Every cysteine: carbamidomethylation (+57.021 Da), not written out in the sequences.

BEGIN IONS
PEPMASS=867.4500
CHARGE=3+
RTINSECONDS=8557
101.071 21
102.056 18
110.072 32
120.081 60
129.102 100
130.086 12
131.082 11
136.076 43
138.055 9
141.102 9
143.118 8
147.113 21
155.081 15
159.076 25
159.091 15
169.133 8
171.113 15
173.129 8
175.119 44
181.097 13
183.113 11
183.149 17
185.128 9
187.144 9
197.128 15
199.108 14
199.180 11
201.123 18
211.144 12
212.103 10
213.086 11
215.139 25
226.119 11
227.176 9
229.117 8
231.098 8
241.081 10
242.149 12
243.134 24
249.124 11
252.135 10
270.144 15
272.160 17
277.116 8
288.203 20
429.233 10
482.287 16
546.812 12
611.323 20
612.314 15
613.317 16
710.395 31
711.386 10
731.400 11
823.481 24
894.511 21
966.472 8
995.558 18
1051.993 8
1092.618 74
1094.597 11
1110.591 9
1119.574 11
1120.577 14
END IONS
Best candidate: SALEEFSKMKEEVPTALVEAHVR
Estimated confidence: 0.90
Backbone bonds with an ion: 10 of 22
Protein match: SWI/SNF complex subunit SMARCC2 (SMARCC2, Q8TAQ2)
Residues: 695-717
Organism: Homo sapiens
Neutral mass: 2599.328 Da
Peak assignments: 102.056: immonium E | 110.072: immonium H | 120.081: immonium F | 131.082: a2 | 159.076: b2 | 175.119: y1 | 252.135: internal PTA-H2O | 270.144: internal PTA | 272.160: b3 | 482.287: y4 | 546.812: y10^2+ | 611.323: y5 | 710.395: y6 | 823.481: y7 | 894.511: y8 | 995.558: y9 | 1092.618: y10

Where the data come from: Species of origin: Homo sapiens. Conditions of this sample: material: peripheral blood mononuclear cells; treatment: inflammatory stimulation plus dexamethasone; extract: nuclear proteins; method: Q Exactive LC-MS/MS. Proteins were cut into peptides with trypsin. Tandem mass spectra were obtained by HCD.